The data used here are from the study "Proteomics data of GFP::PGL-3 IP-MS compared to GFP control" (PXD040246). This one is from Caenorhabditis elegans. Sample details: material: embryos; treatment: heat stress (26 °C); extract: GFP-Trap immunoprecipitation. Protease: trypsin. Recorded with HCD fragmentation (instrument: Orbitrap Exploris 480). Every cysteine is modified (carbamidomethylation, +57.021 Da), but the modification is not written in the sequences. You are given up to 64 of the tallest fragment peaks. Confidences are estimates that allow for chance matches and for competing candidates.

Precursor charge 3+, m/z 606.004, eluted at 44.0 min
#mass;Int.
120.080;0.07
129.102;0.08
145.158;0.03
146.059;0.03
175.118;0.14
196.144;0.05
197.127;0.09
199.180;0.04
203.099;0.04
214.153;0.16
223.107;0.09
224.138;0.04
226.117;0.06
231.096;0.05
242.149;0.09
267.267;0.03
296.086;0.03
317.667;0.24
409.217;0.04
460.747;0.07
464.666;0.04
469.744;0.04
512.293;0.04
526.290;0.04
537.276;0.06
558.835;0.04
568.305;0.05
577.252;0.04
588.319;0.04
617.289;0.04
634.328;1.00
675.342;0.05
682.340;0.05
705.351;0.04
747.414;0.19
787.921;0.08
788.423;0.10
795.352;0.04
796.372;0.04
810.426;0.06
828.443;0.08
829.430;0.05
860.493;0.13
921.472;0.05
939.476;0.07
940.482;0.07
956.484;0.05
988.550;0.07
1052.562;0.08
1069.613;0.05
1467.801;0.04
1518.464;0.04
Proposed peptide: QLTELDKQILPQSFR, confident
Formula: C81H134N22O25 | Calculated monoisotopic mass: 1814.9890 Da | Intensity explained: 69% | Bonds covered: 8 of 14 | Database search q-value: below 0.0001 | Protein: RanBP2-type domain-containing protein (npp-7, P91457) | Location: 124-138 | Protein's organism: Caenorhabditis elegans
Explained peaks:
immonium F: 120.080
y1+: 175.118
a2+: 214.153
b2-H2O+: 224.138
internal PQ: 226.117
internal TE: 231.096
b2+: 242.149
y5++: 317.667
y3+: 409.217
b8-H2O++: 469.744
b9-H2O++: 526.290
y4+: 537.276
y5+: 634.328
b6-H2O+: 682.340
y6+: 747.414
y13++: 787.921
y13++ M+1: 788.423
b7-H2O+: 810.426
b7+: 828.443
y7+: 860.493
b8-NH3+: 939.476
b8-NH3+ M+1: 940.482
y8+: 988.550
b9-NH3+: 1052.562